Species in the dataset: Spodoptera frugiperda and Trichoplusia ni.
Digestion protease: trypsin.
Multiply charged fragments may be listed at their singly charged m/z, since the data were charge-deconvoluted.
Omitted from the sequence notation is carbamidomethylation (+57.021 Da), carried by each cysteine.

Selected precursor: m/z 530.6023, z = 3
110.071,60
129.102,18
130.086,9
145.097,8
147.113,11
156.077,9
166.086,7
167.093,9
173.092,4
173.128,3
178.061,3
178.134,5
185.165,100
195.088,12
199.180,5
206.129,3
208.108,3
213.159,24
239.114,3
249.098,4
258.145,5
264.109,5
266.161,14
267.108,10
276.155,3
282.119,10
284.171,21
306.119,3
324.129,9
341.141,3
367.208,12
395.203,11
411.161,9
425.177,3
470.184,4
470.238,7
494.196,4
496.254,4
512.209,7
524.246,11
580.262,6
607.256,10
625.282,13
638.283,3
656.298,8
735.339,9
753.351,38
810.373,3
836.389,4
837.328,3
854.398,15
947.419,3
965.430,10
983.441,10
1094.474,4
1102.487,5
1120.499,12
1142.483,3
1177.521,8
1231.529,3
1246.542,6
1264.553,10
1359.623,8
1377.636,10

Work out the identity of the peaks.
147.113 y1 | 284.171 y2 | 470.238 y4 | 656.298 y6 | 753.351 y7 | 854.398 y8 | 983.441 y9 | 1120.499 y10 | 1177.521 y11 | 1264.553 y12 | 1377.636 y13 | 213.159 b2 | 129.102 y1-H2O | 130.086 y1-NH3 | 266.161 y2-H2O | 395.203 y3-H2O | 638.283 y6-H2O | 735.339 y7-H2O | 836.389 y8-H2O | 965.430 y9-H2O | 1102.487 y10-H2O | 580.262 y11-H2O^2 | 1246.542 y12-H2O | 1359.623 y13-H2O | 185.165 a2 | 167.093 int GH-CO | 195.088 int GH | 239.114 int HE-CO | 249.098 int HE-H2O | 258.145 int LSG | 264.109 int SGH-H2O | 267.108 int HE | 282.119 int SGH | 306.119 int GHE-H2O | 324.129 int GHE | 411.161 int SGHE | 425.177 int GHET | 470.184 int PGEGE | 110.071 immonium H

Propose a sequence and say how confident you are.
1. VILSGHETPGEGEHK (very high)

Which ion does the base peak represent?
Ion: a2. m/z: 185.165. Corresponds to the first 2 residues (VI), charge 1+, minus CO.

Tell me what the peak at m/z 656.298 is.
Peak at m/z 656.298, assigned y6: the last 6 residues (GEGEHK), charge 1+.